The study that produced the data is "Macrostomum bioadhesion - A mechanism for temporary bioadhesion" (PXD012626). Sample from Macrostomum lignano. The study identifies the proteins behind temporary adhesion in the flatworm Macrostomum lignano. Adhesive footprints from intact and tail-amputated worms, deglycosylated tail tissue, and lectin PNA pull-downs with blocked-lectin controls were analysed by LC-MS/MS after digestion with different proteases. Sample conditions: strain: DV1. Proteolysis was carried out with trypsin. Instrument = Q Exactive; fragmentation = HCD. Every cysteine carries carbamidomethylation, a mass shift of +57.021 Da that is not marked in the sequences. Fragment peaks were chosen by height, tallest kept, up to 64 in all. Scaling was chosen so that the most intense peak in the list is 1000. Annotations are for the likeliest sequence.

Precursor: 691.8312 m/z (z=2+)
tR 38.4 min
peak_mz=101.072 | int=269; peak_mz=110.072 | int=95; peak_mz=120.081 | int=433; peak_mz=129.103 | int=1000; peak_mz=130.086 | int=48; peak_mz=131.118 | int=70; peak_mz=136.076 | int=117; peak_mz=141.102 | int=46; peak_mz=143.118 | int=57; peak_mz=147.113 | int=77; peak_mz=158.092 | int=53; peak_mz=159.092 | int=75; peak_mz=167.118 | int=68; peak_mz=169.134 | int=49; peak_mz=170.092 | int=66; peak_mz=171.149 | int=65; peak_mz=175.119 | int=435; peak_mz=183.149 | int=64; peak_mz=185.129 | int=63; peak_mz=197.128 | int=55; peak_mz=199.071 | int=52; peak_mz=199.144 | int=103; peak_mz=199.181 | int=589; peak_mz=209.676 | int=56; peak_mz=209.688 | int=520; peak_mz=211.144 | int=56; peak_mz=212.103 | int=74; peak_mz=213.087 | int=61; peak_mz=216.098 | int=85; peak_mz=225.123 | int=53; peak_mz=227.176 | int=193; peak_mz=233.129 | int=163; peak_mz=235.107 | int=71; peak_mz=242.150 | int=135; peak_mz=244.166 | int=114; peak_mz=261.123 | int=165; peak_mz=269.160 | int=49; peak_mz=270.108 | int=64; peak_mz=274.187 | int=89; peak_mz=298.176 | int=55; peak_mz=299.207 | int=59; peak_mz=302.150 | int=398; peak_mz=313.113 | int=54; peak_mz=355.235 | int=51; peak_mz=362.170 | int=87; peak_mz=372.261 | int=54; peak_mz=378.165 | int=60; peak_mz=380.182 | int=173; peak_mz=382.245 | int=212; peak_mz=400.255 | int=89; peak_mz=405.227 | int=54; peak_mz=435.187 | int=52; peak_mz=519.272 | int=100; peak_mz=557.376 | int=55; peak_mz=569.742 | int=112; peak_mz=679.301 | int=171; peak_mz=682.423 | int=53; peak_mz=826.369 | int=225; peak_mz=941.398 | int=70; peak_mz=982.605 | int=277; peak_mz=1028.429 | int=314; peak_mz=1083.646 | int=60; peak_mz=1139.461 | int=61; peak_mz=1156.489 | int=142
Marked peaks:
m/z 175.119: y1 +R
m/z 274.187: y2 +V
m/z 405.227: y3 +M
m/z 519.272: y4 +N
m/z 679.301: y5 +C
m/z 826.369: y6 +F
m/z 941.398: y7 +D
m/z 1028.429: y8 +S
m/z 1156.489: y9 +Q
m/z 227.176: b2 +IL
m/z 355.235: b3 +Q
m/z 158.092: y1-NH3
m/z 1139.461: y9-NH3
m/z 569.742: y9-H2O++
m/z 199.181: a2
m/z 101.072: Imm-Q
m/z 120.081: Imm-F
Putative peptide: ILQSDFCNMVR - 0.99
Modified residues: only the fixed ones | Chemical formula: C58H95N17O18S2 | Calculated monoisotopic mass: 1381.6482 Da | Error: -0.3 ppm | Intensity explained: 38% | Backbone bonds with an ion: 9 of 10 | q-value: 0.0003 | Observed mass: 1381.648 Da | Residues the ladder does not order: none